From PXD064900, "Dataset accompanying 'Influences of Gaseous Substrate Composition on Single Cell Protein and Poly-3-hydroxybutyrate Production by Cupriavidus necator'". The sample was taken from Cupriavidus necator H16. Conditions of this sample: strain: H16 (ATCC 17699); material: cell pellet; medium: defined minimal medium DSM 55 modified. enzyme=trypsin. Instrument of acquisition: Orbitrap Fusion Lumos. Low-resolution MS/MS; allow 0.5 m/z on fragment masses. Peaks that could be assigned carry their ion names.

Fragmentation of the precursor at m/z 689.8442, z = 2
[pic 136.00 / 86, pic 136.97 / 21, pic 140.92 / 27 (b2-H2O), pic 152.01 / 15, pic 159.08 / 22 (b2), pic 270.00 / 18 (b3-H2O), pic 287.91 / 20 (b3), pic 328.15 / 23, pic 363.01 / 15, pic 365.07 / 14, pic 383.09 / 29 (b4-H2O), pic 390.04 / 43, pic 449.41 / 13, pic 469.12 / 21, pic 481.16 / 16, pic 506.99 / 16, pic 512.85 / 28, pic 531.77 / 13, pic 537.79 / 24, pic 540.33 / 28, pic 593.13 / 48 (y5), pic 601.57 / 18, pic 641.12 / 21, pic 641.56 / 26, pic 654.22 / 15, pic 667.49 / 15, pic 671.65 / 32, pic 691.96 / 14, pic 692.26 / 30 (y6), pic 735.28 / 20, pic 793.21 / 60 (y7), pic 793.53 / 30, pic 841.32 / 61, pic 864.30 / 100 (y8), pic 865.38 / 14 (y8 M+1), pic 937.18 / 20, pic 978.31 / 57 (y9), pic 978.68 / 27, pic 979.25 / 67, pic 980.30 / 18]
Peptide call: GTELNATVTTESR, near certain
Mass error: +0.2 ppm; Cleavages seen: 7 of 12; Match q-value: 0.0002; Source protein: Efflux pump membrane transporter (acrB7b, Q0K5D5); Taxon: Cupriavidus necator; Order not shown by the fragments: G1-T2, T9-R13